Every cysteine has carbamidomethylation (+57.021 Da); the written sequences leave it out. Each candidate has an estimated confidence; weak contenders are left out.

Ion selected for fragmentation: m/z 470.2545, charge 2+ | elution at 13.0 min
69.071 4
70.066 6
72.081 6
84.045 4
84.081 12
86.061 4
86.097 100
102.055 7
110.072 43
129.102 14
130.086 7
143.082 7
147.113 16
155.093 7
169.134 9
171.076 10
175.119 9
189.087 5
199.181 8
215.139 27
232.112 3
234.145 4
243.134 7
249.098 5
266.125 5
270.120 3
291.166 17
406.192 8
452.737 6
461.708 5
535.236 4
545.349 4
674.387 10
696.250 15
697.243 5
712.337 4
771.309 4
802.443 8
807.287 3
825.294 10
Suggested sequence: HQELREK
Reliability: 65%
Runners-up: HQEAVVTR - 20%
Different peptides fit this precursor.
Observed mass: 938.494 Da
Peak annotations (first sequence): 147.11 y1; 674.39 y5; 802.44 y6; 266.13 b2; 129.10 y1-18; 130.09 y1-17; 249.10 b2-17; 215.14 int(EL-28); 243.13 int(EL); 84.05 imm. E-18; 84.08 imm. K-17; 86.10 imm. L/I; 102.06 imm. E; 110.07 imm. H

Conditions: The study's record names Caenorhabditis elegans and Homo sapiens. Proteins were cut into peptides with trypsin. These are HCD spectra acquired on Q Exactive HF.